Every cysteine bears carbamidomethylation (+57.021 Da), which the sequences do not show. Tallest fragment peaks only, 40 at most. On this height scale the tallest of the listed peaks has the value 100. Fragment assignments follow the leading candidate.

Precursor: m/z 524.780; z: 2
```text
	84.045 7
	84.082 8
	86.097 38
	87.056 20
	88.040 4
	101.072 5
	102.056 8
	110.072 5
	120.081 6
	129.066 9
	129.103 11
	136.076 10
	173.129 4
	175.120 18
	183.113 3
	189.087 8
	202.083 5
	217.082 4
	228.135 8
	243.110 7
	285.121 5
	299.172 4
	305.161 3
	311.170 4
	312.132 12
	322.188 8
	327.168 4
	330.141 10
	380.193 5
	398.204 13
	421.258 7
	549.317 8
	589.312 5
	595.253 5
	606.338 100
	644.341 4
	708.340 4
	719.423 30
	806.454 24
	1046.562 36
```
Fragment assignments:
mz,ion
84.045,immonium Q-NH3
86.097,immonium L/I
87.056,immonium N
101.072,a2
120.081,immonium F
129.066,b2
175.120,y1
202.083,int. NS
228.135,int. QV
243.110,b3
299.172,int. IGQ
305.161,y2-NH3
312.132,b4-H2O
322.188,y2
330.141,b4
421.258,y3
549.317,y4
589.312,y5-NH3
606.338,y5
719.423,y6
806.454,y7
Sequence: AGNSIGQVFR - 99%
Formula: C45H73N15O14 | Theoretical neutral mass: 1047.5461 Da | Source protein: Chorismate synthase (aroC, A0AB37VNX2) | Position in protein: 2-11 | Stretches of unproven order: A1-G2

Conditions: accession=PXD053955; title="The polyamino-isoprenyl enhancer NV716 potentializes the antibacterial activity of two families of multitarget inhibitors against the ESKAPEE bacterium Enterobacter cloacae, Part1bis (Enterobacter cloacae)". Organism of origin: Enterobacter cloacae. Sample details: strain: ATCC 23355; material: cell lysate; extract: streptavidin enrichment of click-labelled proteins. Digest: trypsin. Instrument used: Q Exactive Plus. Multiply charged fragments may be listed at their singly charged m/z, since the data were charge-deconvoluted.